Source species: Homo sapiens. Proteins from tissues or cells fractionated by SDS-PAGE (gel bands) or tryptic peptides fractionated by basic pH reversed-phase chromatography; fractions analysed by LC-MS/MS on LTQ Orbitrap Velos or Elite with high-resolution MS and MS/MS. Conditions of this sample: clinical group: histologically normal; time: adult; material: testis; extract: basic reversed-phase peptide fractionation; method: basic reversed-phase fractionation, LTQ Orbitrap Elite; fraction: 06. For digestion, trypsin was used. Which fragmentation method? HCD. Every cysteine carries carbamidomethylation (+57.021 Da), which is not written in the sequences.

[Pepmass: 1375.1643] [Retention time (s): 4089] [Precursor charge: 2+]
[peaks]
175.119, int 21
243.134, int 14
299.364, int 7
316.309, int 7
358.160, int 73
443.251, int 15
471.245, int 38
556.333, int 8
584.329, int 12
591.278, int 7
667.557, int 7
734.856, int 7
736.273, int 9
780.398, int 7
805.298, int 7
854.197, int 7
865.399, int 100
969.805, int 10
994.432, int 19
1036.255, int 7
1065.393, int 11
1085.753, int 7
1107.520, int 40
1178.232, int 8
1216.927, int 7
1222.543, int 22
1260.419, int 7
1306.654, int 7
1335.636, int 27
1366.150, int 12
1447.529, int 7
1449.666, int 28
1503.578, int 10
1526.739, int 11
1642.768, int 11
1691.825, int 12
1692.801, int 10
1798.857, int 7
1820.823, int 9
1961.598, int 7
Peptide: IEDLLQSEENKNLDLEPCTGFQR with an M+1 precursor - 90%
Formula: C116H186N32O43S; Theoretical neutral mass: 2747.3072 Da; Share of listed intensity explained: 74%; From protein: Poly(A)-specific ribonuclease PARN (PARN, O95453); Taxon: Homo sapiens; Order not shown by the fragments: I1-E2, Q6-E8, N10-K11, P17-Q22
Peak assignments: y7 at 865.399; b3 at 358.160; y9 at 1107.520; b4 at 471.245; y12 at 1449.666; y11 at 1335.636; y10 at 1222.543; y1 at 175.119; y8 at 994.432; a4 at 443.251; b2 at 243.134; prec-NH3^2+ at 1366.150; b5 at 584.329; y14 at 1691.825; b13 at 1526.739; y15 at 1820.823; a5 at 556.333; y13-H2O^2+ at 780.398; y5-NH3 at 591.278